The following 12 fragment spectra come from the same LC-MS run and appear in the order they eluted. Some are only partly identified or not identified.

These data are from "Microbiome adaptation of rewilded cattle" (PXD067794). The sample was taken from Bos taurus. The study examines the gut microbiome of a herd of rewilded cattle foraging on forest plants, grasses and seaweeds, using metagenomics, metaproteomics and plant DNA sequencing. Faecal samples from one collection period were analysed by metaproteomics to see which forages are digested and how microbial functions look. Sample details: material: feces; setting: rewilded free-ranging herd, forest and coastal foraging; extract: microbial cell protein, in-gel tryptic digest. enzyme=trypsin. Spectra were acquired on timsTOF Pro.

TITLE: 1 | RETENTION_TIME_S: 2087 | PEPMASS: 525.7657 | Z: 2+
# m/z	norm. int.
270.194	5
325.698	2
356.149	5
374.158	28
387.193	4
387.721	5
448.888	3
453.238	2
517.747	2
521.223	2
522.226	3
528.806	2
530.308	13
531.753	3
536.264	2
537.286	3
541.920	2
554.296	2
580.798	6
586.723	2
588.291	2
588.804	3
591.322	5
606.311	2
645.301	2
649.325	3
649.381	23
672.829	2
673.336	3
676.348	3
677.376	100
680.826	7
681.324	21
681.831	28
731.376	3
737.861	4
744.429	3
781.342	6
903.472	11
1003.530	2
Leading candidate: IRPYFPEQ[Deamidated]
Match confidence: 99%
Chemical formula: C50H71N11O14
Source protein: Fibrinogen beta chain (FGB, P02676)
Taxon: Bos taurus
What each peak is: b2 = 270.194, y3-18 = 356.149, y3 = 374.158, b6(2+) = 387.721, y4 = 521.223, b4 = 530.308, a5 = 649.381, b5 = 677.376, y6 = 781.342, b7 = 903.472

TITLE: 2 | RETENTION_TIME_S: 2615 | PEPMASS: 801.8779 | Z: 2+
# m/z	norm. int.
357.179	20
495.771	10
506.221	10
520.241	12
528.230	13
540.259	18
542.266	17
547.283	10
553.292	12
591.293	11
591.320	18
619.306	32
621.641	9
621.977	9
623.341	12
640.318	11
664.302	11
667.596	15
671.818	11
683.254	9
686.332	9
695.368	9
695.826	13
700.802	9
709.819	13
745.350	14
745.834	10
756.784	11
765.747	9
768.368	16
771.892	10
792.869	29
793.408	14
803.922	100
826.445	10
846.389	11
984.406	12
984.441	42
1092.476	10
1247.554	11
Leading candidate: IAGDYVSEEVW[Oxidation]YR
Match confidence: 70%
Other possibilities: something unlisted (30%)
What each peak is: b4 = 357.179, b5 = 520.241, y3 = 540.259, y8(2+) = 542.266, b6 = 619.306, y11-18(2+) = 700.802, y11(2+) = 709.819, y5 = 768.368, precursor-18(2+) = 792.869, y7 = 984.441, b11-18 = 1247.554

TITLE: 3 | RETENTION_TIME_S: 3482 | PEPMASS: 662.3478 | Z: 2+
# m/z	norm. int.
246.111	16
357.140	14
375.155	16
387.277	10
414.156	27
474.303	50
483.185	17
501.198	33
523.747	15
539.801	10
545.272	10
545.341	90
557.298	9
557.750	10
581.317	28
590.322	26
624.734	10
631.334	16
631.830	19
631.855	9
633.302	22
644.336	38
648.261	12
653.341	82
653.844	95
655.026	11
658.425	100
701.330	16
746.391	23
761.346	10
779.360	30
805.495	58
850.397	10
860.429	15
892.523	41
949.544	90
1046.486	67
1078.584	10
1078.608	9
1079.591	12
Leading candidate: SGTEGSFLASLVR
Match confidence: 99%
Chemical formula: C57H94N16O20
What each peak is: b3 = 246.111, b4-18 = 357.140, b4 = 375.155, y3 = 387.277, b5-18 = 414.156, y4 = 474.303, b6-18 = 501.198, y10(2+) = 539.801, y5 = 545.341, y11-18(2+) = 581.317, y11(2+) = 590.322, b7-18 = 648.261, precursor-18(2+) = 653.341, precursor-17(2+) = 653.844, y6 = 658.425, b8-18 = 761.346, b8 = 779.360, y7 = 805.495, b9 = 850.397, y8 = 892.523, y9 = 949.544, y10 = 1078.584, y10 iso1 = 1079.591

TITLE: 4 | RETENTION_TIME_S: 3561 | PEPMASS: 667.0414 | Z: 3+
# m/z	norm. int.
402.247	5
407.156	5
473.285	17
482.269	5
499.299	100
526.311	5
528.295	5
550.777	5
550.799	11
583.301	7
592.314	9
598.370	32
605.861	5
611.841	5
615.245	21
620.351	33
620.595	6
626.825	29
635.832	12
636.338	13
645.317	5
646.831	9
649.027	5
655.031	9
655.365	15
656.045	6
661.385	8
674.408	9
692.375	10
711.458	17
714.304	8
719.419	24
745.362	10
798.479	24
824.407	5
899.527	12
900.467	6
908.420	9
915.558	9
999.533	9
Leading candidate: AISEKIQ[Deamidated]EVTTSLVPGAVR
Match confidence: 80%
Other possibilities: something unlisted (20%)
What each peak is: y4 = 402.247, y5-17 = 482.269, y5 = 499.299, b10(2+) = 550.799, b11-18(2+) = 592.314, y6 = 598.370, b12-18(2+) = 635.832, b12-18(2+) iso1 = 636.338, b13-18(2+) = 692.375, y7 = 711.458, y8 = 798.479, y9 = 899.527, b8 = 900.467, b9 = 999.533

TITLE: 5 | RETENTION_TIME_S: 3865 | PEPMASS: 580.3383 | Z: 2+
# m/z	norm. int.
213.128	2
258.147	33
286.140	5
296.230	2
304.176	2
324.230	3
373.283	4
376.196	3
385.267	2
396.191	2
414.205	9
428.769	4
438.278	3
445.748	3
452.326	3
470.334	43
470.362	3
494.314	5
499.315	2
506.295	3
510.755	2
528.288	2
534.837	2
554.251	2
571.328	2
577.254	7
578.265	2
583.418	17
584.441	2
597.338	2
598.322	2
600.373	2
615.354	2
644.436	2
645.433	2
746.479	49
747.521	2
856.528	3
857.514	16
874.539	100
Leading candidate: [Carbamidomethyl]-DIQYLPLIK
Match confidence: 80%
Other possibilities: D[Carbamidomethyl]IQYLPLIK (10%)
Localization is not certain.
Source protein: Fibrinogen alpha chain (FGA, P02672)
Taxon: Bos taurus
What each peak is (top candidate): a2 = 258.147, b2 = 286.140, int(LPL) = 324.230, y3 = 373.283, b3-18 = 396.191, b3 = 414.205, y4-18 = 452.326, y4 = 470.334, y8(2+) = 494.314, precursor-18(2+) = 571.328, b4 = 577.254, y5 = 583.418, y6 = 746.479, y7-17 = 857.514, y7 = 874.539

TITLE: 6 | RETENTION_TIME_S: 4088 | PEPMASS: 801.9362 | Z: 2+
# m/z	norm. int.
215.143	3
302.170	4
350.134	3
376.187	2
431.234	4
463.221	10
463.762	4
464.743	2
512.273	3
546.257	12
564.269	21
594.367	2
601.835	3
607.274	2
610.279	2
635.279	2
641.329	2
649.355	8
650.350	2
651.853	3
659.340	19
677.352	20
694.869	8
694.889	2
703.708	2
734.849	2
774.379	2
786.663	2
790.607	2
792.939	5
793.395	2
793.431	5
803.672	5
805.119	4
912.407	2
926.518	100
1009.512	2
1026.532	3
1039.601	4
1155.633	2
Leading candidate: TISFDIPPQ[Deamidated]EILTK
Match confidence: 40%
Other possibilities: something unlisted (60%)
What each peak is: b3 = 302.170, int(SFD) = 350.134, int(FDI) = 376.187, b4-18 = 431.234, int(ISFD) = 463.221, y8(2+) = 463.762, b5-18 = 546.257, b5 = 564.269, a6 = 649.355, b6-18 = 659.340, b6 = 677.352, y12(2+) = 694.869, precursor-17(2+) = 793.431, y8 = 926.518, y9 = 1039.601

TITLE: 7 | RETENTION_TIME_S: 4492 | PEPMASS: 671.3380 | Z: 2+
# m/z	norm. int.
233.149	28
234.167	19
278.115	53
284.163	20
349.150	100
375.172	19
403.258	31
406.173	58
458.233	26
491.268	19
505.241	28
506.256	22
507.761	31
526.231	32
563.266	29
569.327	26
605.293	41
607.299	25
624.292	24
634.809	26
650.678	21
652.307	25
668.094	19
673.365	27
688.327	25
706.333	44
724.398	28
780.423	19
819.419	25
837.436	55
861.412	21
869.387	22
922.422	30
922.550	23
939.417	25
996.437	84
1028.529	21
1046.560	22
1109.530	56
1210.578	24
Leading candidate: NYAGVFTDAGLTL
Match confidence: 99%
Chemical formula: C61H92N14O20
Source protein: Complement C3 (C3, Q2UVX4)
Taxon: Bos taurus
What each peak is: y2 = 233.149, b2 = 278.115, b3 = 349.150, y4 = 403.258, b4 = 406.173, b5 = 505.241, b6 = 652.307, y8-18 = 819.419, y8 = 837.436, b9 = 939.417, b10 = 996.437, y11-18 = 1046.560, b11 = 1109.530, b12 = 1210.578

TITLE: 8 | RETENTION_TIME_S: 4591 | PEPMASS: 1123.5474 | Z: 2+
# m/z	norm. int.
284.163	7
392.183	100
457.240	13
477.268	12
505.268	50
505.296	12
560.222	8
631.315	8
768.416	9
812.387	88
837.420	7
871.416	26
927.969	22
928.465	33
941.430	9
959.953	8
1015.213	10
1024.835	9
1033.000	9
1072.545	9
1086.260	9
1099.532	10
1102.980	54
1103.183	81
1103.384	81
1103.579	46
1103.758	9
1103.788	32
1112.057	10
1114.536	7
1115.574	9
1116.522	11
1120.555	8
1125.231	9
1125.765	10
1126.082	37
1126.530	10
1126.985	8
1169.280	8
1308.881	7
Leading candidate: EYVLPSFEVQLEPEEKFY
Match confidence: 80%
Other possibilities: something unlisted (20%)
What each peak is: b3 = 392.183, y3 = 457.240, b4 = 505.268, int(PEEKF) = 631.315, y6 = 812.387, y14(2+) = 871.416, y15(2+) = 927.969, y15(2+) iso1 = 928.465, y7 = 941.430, b17(2+) = 1033.000, precursor-18(2+) = 1114.536

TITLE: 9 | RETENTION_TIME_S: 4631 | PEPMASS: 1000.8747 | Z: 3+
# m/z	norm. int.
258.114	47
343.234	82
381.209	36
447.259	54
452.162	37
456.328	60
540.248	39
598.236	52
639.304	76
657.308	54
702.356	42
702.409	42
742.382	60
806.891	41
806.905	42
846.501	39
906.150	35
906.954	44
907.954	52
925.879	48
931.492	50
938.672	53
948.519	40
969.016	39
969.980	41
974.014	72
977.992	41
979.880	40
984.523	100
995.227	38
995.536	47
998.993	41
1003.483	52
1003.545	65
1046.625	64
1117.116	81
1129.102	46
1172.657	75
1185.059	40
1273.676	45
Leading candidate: [Carbamidomethyl]-AVDQSVLLM[Oxidation]RPEAELSAATVYNLLPVK
Match confidence: 35%
Other possibilities: something unlisted (65%)
What each peak is: y3 = 343.234, b5-18 = 540.248, b6-18 = 639.304, b6 = 657.308, b13(2+) = 742.382, b14(2+) = 806.905, y7 = 846.501, b16(2+) = 906.954, b18(2+) = 977.992, y9 = 1046.625, y21(2+) = 1172.657

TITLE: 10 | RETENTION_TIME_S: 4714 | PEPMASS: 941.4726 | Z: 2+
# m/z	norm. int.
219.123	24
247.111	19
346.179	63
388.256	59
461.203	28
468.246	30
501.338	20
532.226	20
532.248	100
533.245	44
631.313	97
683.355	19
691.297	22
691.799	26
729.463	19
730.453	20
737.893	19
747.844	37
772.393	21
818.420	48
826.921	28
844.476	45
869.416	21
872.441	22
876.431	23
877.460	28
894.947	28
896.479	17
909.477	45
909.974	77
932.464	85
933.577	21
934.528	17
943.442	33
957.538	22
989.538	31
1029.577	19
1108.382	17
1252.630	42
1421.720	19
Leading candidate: M[Oxidation]VVDAVMM[Dioxidation]LDDLLQLK
Match confidence: 45%
Other possibilities: M[Oxidation]VVDAVM[Dioxidation]MLDDLLQLK (40%)
Localization is not certain.
Source protein: T-complex protein 1 subunit eta (CCT7, Q2NKZ1)
Taxon: Bos taurus
What each peak is (top candidate): b2 = 247.111, b3 = 346.179, y3 = 388.256, b4 = 461.203, b5-64 = 468.246, y4 = 501.338, b5 = 532.248, b6 = 631.313, y14(2+) = 818.420, y7 = 844.476, precursor-64(2+) = 909.477, precursor-64(2+) iso1 = 909.974, precursor-18(2+) = 932.464

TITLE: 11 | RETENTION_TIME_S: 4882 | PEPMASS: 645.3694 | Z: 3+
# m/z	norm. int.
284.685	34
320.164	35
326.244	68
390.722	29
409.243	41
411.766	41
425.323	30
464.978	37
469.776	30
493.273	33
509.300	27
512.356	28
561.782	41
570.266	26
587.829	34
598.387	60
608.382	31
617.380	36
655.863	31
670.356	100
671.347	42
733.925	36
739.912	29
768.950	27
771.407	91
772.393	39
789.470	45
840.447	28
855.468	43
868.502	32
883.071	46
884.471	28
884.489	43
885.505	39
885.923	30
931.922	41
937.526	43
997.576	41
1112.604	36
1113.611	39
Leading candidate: LLVVSNPVDILTYVAW[Trp->Kynurenin]K
Match confidence: 20%
Other possibilities: LIVVSNPVDILTYVAW[Trp->Kynurenin]K (20%); something unlisted (60%)
The sequence fits with Ile and with Leu.
What each peak is (top candidate): y2-17 = 320.164, b3 = 326.244, b6-18 = 608.382, y5 = 670.356, y6 = 771.407, y7 = 884.489, b9 = 937.526, y8 = 997.576, y9 = 1112.604, y9 iso1 = 1113.611

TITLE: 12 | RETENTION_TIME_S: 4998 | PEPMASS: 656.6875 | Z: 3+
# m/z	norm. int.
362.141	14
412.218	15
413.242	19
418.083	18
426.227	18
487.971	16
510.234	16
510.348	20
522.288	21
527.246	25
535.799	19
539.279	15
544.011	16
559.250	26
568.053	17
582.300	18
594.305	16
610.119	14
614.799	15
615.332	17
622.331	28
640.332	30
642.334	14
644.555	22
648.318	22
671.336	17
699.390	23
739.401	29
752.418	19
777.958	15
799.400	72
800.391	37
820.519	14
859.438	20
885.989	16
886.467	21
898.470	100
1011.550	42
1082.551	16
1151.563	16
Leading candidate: VLDPNTVFALVNYIS[Formyl]FK
Match confidence: 85%
Other possibilities: something unlisted (15%)
Chemical formula: C94H142N20O26
Source protein: Alpha-1-antiproteinase (SERPINA1, P34955)
Taxon: Bos taurus
What each peak is: int(PNTV) = 412.218, y4 = 522.288, b5 = 539.279, y10(2+) = 615.332, b6 = 640.332, b7 = 739.401, y6 = 799.400, b8 = 886.467, y7 = 898.470, y8 = 1011.550